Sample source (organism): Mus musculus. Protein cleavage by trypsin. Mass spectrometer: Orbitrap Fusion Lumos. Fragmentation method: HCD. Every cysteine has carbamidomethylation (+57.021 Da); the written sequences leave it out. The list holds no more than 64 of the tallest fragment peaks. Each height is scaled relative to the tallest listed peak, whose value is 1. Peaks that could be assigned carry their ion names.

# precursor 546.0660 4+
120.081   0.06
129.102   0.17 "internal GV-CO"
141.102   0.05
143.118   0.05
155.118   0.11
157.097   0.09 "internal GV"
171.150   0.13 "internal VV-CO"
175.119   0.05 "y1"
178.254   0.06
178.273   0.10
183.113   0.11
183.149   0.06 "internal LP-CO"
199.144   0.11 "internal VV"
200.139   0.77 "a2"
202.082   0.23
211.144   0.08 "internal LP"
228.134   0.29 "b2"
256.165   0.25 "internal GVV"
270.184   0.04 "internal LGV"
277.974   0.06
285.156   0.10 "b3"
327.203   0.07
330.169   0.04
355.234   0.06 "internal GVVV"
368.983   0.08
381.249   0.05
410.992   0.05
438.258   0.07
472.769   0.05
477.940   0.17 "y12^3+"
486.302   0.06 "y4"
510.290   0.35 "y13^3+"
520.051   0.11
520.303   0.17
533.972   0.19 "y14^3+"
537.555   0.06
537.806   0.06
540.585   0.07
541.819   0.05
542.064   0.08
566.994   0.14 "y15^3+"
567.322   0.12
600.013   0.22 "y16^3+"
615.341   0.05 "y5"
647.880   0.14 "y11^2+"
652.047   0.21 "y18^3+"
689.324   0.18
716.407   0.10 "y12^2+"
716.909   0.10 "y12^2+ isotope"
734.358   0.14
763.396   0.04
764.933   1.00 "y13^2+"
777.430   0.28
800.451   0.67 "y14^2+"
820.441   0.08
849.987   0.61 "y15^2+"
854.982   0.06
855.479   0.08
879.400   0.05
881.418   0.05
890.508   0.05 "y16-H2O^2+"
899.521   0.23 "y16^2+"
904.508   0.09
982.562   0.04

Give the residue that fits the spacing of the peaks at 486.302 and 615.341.
Difference 129.039, in line with glutamate (E) (residue mass 129.043).

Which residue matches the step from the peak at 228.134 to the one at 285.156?
With a residue mass of 57.021, glycine (G) matches the gap of 57.022.

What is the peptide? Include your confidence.
  NLGVVVAPHALRLPEEPITR | very high

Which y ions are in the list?
y1, y4, y5, y11, y12, y13, y14, y15, y16 and y18.

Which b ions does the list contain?
b2 and b3.

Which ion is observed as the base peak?
The signal at m/z 764.933 corresponds to y13^2+, namely the last 13 residues (PHALRLPEEPITR), charge 2+.

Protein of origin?
Large ribosomal subunit protein bL9m (Mrpl9, Q99N94), residues 193 to 212.